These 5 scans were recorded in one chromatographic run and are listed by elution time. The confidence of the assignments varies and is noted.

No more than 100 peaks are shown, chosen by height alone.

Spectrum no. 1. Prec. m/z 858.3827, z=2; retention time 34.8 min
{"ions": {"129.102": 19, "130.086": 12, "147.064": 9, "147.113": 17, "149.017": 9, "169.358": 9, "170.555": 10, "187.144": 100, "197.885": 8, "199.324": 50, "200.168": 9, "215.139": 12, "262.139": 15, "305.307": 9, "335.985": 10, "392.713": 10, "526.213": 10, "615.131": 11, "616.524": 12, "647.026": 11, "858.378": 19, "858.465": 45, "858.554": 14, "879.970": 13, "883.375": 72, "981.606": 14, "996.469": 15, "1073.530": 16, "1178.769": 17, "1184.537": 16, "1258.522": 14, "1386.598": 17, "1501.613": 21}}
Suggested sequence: TLDSDSTLPEGTSQDK with a sodium ion in place of a proton (+21.982 Da); the site is not settled
Probability correct: 40%
Not ruled out: another sequence or form - 60%
Identified fragments: 129.102: y1-H2O | 130.086: y1-NH3 | 147.113: y1 | 187.144: a2 | 215.139: b2 | 262.139: y2 | 858.378: precursor^2 | 883.375: y8 | 1184.537: y11 | 1386.598: y13 | 1501.613: y14

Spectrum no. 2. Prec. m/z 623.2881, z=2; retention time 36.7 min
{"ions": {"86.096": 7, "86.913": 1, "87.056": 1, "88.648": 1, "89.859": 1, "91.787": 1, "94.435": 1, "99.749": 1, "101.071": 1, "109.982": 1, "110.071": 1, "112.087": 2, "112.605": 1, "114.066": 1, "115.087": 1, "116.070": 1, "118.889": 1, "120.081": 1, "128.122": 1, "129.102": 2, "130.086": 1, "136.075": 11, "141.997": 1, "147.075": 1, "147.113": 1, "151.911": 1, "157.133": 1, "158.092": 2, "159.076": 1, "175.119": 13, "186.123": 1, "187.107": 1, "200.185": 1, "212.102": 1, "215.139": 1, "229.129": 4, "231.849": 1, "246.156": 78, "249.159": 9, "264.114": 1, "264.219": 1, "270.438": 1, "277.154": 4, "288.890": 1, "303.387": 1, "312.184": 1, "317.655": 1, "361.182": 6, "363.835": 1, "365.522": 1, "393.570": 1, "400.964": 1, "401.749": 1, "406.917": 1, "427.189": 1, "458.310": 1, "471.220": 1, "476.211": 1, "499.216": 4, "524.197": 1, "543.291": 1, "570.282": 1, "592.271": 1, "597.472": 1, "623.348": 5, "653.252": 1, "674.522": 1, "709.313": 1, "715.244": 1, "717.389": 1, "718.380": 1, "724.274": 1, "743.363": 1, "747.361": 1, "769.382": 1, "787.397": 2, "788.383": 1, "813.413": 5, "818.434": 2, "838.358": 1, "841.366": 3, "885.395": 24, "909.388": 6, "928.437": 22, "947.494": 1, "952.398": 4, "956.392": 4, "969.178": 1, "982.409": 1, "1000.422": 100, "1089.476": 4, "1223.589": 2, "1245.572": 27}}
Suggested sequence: YLAEVATDDAR with a sodium ion in place of a proton (+21.982 Da) (unlocalised)
Probability correct: 90%
Identified fragments: 86.096: L/I immonium | 112.087: R-NH3 immonium | 136.075: Y immonium | 158.092: y1-NH3 | 175.119: y1 | 229.129: y2-NH3 | 246.156: y2 | 249.159: a2 | 277.154: b2 | 361.182: y3 | 471.220: a4 | 476.211: y4 | 499.216: b4 | 747.361: y7 | 885.395: b8 | 952.398: y9-NH3 | 982.409: b9-H2O | 1000.422: b9 | 1245.572: precursor

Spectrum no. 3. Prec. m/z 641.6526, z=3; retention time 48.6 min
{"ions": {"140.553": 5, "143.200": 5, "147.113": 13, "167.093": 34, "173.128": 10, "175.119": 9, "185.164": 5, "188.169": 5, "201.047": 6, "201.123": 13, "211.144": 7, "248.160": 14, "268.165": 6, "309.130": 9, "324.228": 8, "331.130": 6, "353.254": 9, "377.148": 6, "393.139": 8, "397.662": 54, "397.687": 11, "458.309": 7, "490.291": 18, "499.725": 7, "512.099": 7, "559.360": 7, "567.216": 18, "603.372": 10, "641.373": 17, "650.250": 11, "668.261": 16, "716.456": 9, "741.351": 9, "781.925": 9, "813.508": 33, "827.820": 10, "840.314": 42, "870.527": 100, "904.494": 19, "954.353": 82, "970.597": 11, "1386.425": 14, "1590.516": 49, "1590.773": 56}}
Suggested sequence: (+57.02)-HNEETGDNVGPLIIETK
Probability correct: 65%
Not ruled out: H(+57.02)NEETGDNVGPLIIETK - 10%; another sequence or form - 25%
Identified fragments, taking the likeliest candidate: 147.113: y1 | 167.093: a1 | 211.144: internal PL | 248.160: y2 | 268.165: internal GPL | 309.130: b2 | 324.228: internal PLI | 490.291: y4 | 567.216: b4 | 603.372: y5 | 650.250: b5-H2O | 668.261: b5 | 716.456: y6 | 813.508: y7 | 840.314: b7 | 870.527: y8 | 954.353: b8

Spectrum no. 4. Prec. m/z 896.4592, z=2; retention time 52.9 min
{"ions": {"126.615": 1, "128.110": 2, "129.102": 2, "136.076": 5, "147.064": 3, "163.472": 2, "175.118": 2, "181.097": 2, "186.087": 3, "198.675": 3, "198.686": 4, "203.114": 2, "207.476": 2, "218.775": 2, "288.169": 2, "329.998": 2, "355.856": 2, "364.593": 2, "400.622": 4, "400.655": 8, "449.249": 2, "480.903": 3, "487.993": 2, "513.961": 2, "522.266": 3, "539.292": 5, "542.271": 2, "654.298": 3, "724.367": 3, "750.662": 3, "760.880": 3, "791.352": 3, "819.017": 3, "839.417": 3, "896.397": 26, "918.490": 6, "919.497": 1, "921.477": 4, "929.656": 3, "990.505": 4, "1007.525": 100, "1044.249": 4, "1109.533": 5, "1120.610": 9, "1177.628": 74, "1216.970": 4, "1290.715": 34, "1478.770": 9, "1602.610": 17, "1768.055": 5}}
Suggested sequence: GQQGMIGLP(+15.99)GIQGPP(+15.99)GPR
Probability correct: 55%
Not ruled out: GQQGMIGLP(+15.99)GIQGPPGP(+15.99)R - 15%; another sequence or form - 30%
Identified fragments, taking the likeliest candidate: 175.118: y1 | 186.087: b2 | 522.266: y5-NH3 | 539.292: y5 | 654.298: b7-H2O | 724.367: y7 | 990.505: y10-NH3 | 1007.525: y10 | 1120.610: y11 | 1177.628: y12 | 1290.715: y13 | 1478.770: y15

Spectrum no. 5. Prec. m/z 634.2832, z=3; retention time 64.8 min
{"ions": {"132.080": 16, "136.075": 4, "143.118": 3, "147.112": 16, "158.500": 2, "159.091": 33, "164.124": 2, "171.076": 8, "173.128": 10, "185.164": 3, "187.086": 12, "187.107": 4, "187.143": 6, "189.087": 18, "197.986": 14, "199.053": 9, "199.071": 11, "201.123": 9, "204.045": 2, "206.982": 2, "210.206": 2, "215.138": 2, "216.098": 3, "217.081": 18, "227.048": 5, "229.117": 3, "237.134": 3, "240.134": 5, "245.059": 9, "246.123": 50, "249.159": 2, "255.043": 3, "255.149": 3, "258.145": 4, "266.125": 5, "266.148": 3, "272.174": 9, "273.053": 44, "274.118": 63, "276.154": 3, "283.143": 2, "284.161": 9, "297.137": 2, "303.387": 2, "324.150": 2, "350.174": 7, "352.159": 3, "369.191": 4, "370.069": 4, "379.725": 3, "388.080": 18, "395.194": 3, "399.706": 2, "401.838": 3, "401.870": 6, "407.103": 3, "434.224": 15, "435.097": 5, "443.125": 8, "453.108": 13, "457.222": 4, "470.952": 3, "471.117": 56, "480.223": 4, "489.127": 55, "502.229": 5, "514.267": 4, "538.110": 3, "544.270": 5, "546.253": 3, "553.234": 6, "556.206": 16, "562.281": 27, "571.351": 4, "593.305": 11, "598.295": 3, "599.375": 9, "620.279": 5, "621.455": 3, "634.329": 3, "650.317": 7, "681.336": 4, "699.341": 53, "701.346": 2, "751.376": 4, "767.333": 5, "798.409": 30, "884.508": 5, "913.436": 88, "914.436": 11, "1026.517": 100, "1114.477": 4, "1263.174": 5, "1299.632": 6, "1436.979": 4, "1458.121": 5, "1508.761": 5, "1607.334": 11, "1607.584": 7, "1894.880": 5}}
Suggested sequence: C(+39.99)EDTISWLDVHQSAEK
Probability correct: 75%
Not ruled out: another sequence or form - 25%
Identified fragments: 147.112: y1 | 159.091: W immonium | 173.128: internal IS-CO | 187.143: internal TI-CO | 189.087: internal DT-CO | 199.071: internal DT-H2O | 201.123: internal IS | 215.138: internal TI | 216.098: internal QS | 217.081: internal DT | 229.117: internal LD | 237.134: internal VH | 245.059: a2 | 246.123: internal SW-CO | 255.043: b2-H2O | 258.145: y2-H2O | 266.125: internal HQ | 273.053: b2 | 274.118: internal SW | 276.154: y2 | 350.174: y6^2 | 352.159: internal DVH | 370.069: b3-H2O | 388.080: b3 | 399.706: y7^2 | 434.224: y4 | 457.222: y8^2 | 471.117: b4-H2O | 489.127: b4 | 502.229: internal SWLD | 514.267: internal WLDV | 544.270: y5-H2O | 562.281: y5 | 598.295: y10-NH3^2 | 650.317: y11^2 | 681.336: y6-H2O | 699.341: y6 | 798.409: y7 | 913.436: y8 | 914.436: y8 isotope | 1026.517: y9 | 1299.632: y11

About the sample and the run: The sample originates from Schistosoma mansoni. Digestion was done with trypsin. The measurements were made on Q Exactive HF.